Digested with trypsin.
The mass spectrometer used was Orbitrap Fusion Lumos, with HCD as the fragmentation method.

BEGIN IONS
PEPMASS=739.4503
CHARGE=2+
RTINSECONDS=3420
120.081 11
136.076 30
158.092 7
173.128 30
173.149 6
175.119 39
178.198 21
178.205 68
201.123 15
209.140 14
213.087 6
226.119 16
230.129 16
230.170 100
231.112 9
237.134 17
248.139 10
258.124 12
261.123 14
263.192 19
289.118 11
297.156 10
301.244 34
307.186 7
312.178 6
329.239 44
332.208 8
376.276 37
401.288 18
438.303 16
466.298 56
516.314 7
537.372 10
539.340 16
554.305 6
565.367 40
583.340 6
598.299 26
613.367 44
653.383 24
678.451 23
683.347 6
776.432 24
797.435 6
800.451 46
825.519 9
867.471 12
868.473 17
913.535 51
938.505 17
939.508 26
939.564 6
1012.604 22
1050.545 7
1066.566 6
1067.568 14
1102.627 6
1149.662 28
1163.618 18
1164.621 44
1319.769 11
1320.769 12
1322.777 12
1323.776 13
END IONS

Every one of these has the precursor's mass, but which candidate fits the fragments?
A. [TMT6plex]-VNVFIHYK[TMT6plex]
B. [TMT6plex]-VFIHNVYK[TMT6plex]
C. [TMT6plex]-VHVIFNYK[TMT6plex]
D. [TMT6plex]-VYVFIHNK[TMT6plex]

Answer: C
The counts of b and y ions that match are 6 for A, 6 for B, 14 for C and 4 for D.

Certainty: very high, 99%
Assigned peaks: 120.081 immonium F; 136.076 immonium Y; 230.170 tag ion; 301.244 a1; 329.239 b1; 376.276 y1; 438.303 a2; 466.298 b2; 537.372 a3; 539.340 y2; 565.367 b3; 653.383 y3; 678.451 b4; 800.451 y4; 825.519 b5; 913.535 y5; 939.564 b6; 1012.604 y6; 1102.627 b7; 1149.662 y7